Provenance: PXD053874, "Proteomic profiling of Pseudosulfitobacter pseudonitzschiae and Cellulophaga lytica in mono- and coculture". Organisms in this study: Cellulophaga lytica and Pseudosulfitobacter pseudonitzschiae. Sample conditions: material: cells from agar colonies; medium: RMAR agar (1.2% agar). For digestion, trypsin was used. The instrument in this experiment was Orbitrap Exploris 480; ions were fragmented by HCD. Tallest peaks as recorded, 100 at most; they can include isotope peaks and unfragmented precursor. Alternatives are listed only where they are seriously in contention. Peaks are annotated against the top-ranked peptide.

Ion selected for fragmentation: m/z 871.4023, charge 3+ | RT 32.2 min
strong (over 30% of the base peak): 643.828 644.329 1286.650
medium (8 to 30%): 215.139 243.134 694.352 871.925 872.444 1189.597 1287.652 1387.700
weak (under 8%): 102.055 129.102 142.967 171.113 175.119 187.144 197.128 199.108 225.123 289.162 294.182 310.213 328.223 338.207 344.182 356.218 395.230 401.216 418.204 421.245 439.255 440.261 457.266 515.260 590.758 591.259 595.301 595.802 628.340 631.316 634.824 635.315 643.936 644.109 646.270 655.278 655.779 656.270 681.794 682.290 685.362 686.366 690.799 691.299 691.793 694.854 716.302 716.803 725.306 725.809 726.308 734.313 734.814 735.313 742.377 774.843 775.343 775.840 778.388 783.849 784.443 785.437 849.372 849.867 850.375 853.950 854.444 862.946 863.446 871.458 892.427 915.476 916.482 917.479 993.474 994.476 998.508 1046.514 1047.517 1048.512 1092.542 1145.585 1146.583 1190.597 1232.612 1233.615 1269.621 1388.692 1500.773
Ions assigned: 102.055 (a1); 175.119 (y1); 401.216 (y3); 515.260 (y4); 590.758 (b10++); 591.259 (b10++ isotope); 628.340 (y5); 646.270 (b11-H2O++); 655.278 (b11++); 655.779 (b11++ isotope); 681.794 (b12-H2O++); 682.290 (b12-H2O++ isotope); 685.362 (y6); 686.366 (y6 isotope); 690.799 (b12++); 691.299 (b12++ isotope); 725.306 (b13-H2O++); 725.809 (b13-NH3++); 726.308 (b13-NH3++ isotope); 734.313 (b13++); 734.814 (b13++ isotope); 735.313 (b13++ 2nd isotope); 774.843 (b14-H2O++); 775.343 (b14-NH3++); 775.840 (b14-NH3++ isotope); 783.849 (b14++); 784.443 (y7); 915.476 (y8); 916.482 (y8 isotope); 917.479 (y8 2nd isotope); 1046.514 (y9); 1047.517 (y9 isotope); 1048.512 (y9 2nd isotope); 1145.585 (y10); 1146.583 (y10 isotope); 1232.612 (y11); 1233.615 (y11 isotope)
Sequences that fit:
1) EAHERPEAMEEASVMMVGLNPER	99%
Calculated mass: 2611.1829 Da
Mass error: +0.8 ppm
Bonds covered: 12 of 22
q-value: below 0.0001
Taxon: Cellulophaga lytica
Observed mass: 2611.185 Da
Residues the ladder does not order: E1-E10, P21-E22
Looks chimeric with: ELITPPVTNFNVENR [z=2] - 243.134 (b2); 289.162 (y2); 356.218 (b3); 418.204 (y3); 457.266 (b4); 631.316 (y5); 778.388 (y6); 892.427 (y7); 993.474 (y8); 1092.542 (y9); 1189.597 (y10); 1286.650 (y11); 1387.700 (y12)